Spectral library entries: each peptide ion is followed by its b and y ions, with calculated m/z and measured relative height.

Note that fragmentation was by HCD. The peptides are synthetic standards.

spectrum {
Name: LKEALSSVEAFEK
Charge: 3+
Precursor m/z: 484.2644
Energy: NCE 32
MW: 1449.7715
       m/z  intensity Annotation
--------------------------------
   896.436         12         y8
   828.483          5         b8
   809.404         24         y7
   729.414         19         b7
   722.372         23         y6
   669.351          1     y12^2+
   642.382          5         b6
   623.304        100         y5
   605.304         24     y11^2+
   555.350         10         b5
   494.261         57         y4
   442.266         12         b4
   423.224         27         y3
   405.206          2      y7^2+
   371.229          2         b3
   361.690          4      y6^2+
   321.695          1      b6^2+
   276.155         17         y2
   242.186          6         b2
   147.113         14         y1
}

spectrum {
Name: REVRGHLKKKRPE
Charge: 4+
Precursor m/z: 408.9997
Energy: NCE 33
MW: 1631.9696
       m/z  intensity Annotation
--------------------------------
   785.499          8         y6
   657.404         83         y5
   616.889          2     b10^2+
   552.841          5      b9^2+
   546.835          4      y9^2+
   529.309        100         y4
   518.325          3      y8^2+
   492.963          4     y12^3+
   488.794         46      b8^2+
   463.629          5     b11^3+
   449.949         36     y11^3+
   449.795          7      y7^2+
   424.746         24      b7^2+
   416.926          1     y10^3+
   411.595          5     b10^3+
   401.214         28         y3
   393.253         16      y6^2+
   385.219          3         b3
   368.896         12      b9^3+
   368.204         39      b6^2+
   329.206         18      y5^2+
   326.198         18      b8^3+
   299.675          3      b5^2+
   286.151         14         b2
   271.164          2      b4^2+
   265.158          2      y4^2+
   245.805          1      b6^3+
   245.113         18         y2
   148.060          1         y1
}

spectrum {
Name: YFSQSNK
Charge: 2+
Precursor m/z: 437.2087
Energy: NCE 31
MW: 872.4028
       m/z  intensity Annotation
--------------------------------
   710.347         39         y6
   563.278        100         y5
   476.246          7         y4
   348.188         29         y3
   311.139         10         b2
   261.156         12         y2
   147.113          6         y1
}

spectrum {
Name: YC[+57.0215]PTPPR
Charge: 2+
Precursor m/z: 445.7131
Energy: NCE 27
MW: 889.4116
       m/z  intensity Annotation
--------------------------------
   727.356          1         y6
   567.325        100         y5
   470.272          3         y4
   369.224         10         y3
   364.181          4      y6^2+
   324.101         21         b2
   284.166         10      y5^2+
   272.172          1         y2
   175.119          4         y1
}

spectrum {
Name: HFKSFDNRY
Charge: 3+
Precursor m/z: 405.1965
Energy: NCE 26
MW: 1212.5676
       m/z  intensity Annotation
--------------------------------
   801.353         36         y6
   714.321         26         y5
   647.330          3         b5
   567.252        100         y4
   538.762         51      y8^2+
   516.754          3      b8^2+
   500.262          6         b4
   465.227         16      y7^2+
   452.225         77         y3
   413.230         15         b3
   401.180          3      y6^2+
   381.682         24      b6^2+
   357.664         12      y5^2+
   338.182          5         y2
   324.169         14      b5^2+
   285.135         32         b2
   250.634         14      b4^2+
   182.081          5         y1
}

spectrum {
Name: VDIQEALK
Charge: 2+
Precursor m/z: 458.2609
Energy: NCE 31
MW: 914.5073
       m/z  intensity Annotation
--------------------------------
   816.446        100         y7
   701.419         74         y6
   588.335         48         y5
   585.288          1         b5
   460.277         43         y4
   351.213         11      y6^2+
   331.234         32         y3
   328.187          5         b3
   294.671          2      y5^2+
   260.197         25         y2
   215.103         56         b2
   147.113         30         y1
}

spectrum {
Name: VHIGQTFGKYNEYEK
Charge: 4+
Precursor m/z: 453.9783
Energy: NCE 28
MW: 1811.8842
       m/z  intensity Annotation
--------------------------------
  1030.484         10         y8
   845.368         41         y6
   682.304         15         y5
   639.804         23     y10^2+
   636.346         16         b6
   623.322          7     b11^2+
   589.280         72      y9^2+
   568.261         11         y4
   535.299         29         b5
   515.746        100      y8^2+
   487.235         19      y7^2+
   439.219         20         y3
   426.872          3     y10^3+
   407.240         13         b4
   393.189         14      y9^3+
   350.219         26         b3
   276.155          9         y2
   237.135         51         b2
   147.113         29         y1
}

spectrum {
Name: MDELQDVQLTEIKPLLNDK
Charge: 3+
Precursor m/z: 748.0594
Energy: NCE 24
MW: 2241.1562
       m/z  intensity Annotation
--------------------------------
  1411.816          3        y12
  1283.757          1        y11
  1170.673          6        y10
  1072.498          2         b9
  1069.625          1         y9
  1056.065         36     y18^2+
   998.552         40     y17^2+
   959.414          2         b8
   940.583          3         y8
   934.030         41     y16^2+
   877.488        100     y15^2+
   831.355          3         b7
   827.499          4         y7
   813.459         59     y14^2+
   755.946         24     y13^2+
   732.287          4         b6
   706.411         19     y12^2+
   699.404         13         y6
   642.382          8     y11^2+
   617.260          7         b5
   585.840          6     y10^2+
   535.316          2      y9^2+
   489.267          1         y4
   489.201         18         b4
   470.795          2      y8^2+
   376.183          5         y3
   376.117         50         b3
   262.140          1         y2
   247.075         36         b2
   147.113          4         y1
}

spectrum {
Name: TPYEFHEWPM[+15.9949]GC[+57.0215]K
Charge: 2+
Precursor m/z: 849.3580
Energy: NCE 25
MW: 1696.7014
       m/z  intensity Annotation
--------------------------------
  1499.608         18        y11
  1336.545         20        y10
  1334.551          8        b10
  1207.502         45         y9
  1090.463         69         b8
  1060.434         56         y8
   923.375         35         y7
   904.384         47         b7
   798.834         68     y12^2+
   794.332         54         y6
   776.305         17     b12^2+
   775.341         25         b6
   750.308         85     y11^2+
   638.282         20         b5
   608.253        100         y5
   604.255         17      y9^2+
   491.214         39         b4
   364.165         22         y3
   362.171          9         b3
   199.108          6         b2
   147.113          5         y1
}